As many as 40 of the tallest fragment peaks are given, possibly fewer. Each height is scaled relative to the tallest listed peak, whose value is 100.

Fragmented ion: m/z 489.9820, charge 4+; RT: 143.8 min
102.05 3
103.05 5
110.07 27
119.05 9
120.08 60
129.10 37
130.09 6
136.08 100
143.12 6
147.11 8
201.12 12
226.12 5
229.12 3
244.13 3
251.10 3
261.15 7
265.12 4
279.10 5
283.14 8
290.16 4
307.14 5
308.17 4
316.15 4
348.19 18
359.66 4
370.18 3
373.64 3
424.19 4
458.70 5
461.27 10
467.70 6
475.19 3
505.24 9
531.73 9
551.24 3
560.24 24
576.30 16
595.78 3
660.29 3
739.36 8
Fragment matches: 147.11 is y1, 261.15 is y2, 348.19 is y3, 461.27 is y4, 576.30 is y5, 739.36 is y6, 370.18 is y6 2+, 308.17 is b3, 316.15 is b6 2+, 359.66 is b7 2+, 424.19 is b8 2+, 467.70 is b9 2+, 531.73 is b11 2+, 560.24 is b12 2+, 129.10 is y1-H2O, 130.09 is y1-NH3, 244.13 is y2-NH3, 290.16 is b3-H2O, 307.14 is b6-H2O 2+, 458.70 is b9-H2O 2+, 551.24 is b12-H2O 2+, 143.12 is a2, 201.12 is int(IS), 229.12 is int(DI), 251.10 is int(YD-CO), 279.10 is int(YD), 102.05 is imm(E), 110.07 is imm(H), 136.08 is imm(Y)
Peptide: GIHGEHSESAGGVYDISNK
Confidence: firm
Formula: C82H125N25O31; Calculated monoisotopic mass: 1955.8973 Da; Precursor error: +0.8 ppm; Matched intensity: 76%; Backbone bonds with an ion: 13 of 18; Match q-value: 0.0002; Species: Brugia malayi

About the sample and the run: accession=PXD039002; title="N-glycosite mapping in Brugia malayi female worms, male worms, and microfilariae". Origin (species): Brugia malayi. Recorded for this sample: material: whole worms; time: adult male; treatment: PNGase F deglycosylation in 18O water; extract: total tryptic peptides (no enrichment). Proteins were subjected to digestion with trypsin. Acquisition was done on Q Exactive.